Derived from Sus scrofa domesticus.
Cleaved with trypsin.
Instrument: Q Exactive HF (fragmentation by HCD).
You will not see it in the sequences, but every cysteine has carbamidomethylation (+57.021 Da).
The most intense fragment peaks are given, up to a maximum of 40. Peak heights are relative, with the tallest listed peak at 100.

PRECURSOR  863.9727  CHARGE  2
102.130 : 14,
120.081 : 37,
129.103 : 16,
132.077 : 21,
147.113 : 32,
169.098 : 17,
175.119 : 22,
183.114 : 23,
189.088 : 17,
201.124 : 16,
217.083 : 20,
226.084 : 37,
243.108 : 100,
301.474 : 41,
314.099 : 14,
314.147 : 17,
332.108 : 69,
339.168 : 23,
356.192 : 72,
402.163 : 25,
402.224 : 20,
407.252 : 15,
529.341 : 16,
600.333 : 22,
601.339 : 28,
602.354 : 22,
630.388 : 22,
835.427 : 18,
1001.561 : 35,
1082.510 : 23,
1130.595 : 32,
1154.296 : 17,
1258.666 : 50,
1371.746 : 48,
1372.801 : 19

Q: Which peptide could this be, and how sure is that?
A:
#1 NQLLQEELETLQLR (0.99)

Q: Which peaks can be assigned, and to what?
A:
175.119 → y1
529.341 → y4
630.388 → y5
1001.561 → y8
1130.595 → y9
1258.666 → y10
1371.746 → y11
243.108 → b2
356.192 → b3
226.084 → b2-NH3
339.168 → b3-NH3

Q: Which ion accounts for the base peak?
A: For m/z 243.108, the assignment is b2: the first 2 residues (NQ), charge 1+.

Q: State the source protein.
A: Periplakin (PPL, F1RK90), residues 1133 to 1146 (other genes whose proteins hold it: 2).